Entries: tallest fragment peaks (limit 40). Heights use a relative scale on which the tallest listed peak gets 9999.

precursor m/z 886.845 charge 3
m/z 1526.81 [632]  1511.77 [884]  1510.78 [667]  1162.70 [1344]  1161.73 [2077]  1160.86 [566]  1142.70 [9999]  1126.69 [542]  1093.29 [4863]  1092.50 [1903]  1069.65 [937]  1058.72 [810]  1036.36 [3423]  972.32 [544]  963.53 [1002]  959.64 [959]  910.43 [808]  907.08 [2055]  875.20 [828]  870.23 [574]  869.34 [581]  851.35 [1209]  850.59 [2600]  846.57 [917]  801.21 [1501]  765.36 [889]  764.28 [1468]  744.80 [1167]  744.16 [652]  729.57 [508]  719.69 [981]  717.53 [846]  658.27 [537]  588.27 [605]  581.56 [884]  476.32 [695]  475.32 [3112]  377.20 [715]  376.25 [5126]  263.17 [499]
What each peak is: 376.25 (y1), 1036.36 (b19++), 475.32 (y2), 850.59 (b16++), 1161.73 (b10), 1092.50 (b20++), 801.21 (b15++), 1162.70 (b10 M+1), 744.80 (b14++), 959.64 (y6), 846.57 (y5), 581.56 (b10++), 717.53 (y4), 1058.72 (y7), 377.20 (y1 M+1), 476.32 (y2 M+1)
Potential peptides:
1) (tmt)-VTVQATGM(ox)GAPSAAIVIEELVK(tmt) (90%)
Modifications: a TMT 6/10/11-plex tag on the N-terminus, oxidation on M8 and a TMT 6/10/11-plex tag on K22; Molecular formula: C112[13C]8H206N26[15N]2O36S; Calculated mass: 2657.5079 Da; Bond coverage: 9 of 21; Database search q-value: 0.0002; Source protein: Purine nucleoside phosphorylase DeoD-type (PAPYR_8343, A0ABQ8UCD8); Measured neutral mass: 2657.513 Da

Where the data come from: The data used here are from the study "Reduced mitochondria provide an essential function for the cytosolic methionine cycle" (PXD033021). Origin (species): Paratrimastix pyriformis. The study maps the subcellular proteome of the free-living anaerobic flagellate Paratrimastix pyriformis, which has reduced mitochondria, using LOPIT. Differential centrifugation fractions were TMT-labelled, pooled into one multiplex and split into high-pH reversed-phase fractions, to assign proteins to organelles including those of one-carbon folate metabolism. The sample: material: cells; tmt channels: differential centrifugation subcellular fractions (LOPIT). Proteins were cut into peptides with trypsin. These are CID spectra acquired on Orbitrap Fusion. The fragment scans are low resolution (about ±0.5 m/z).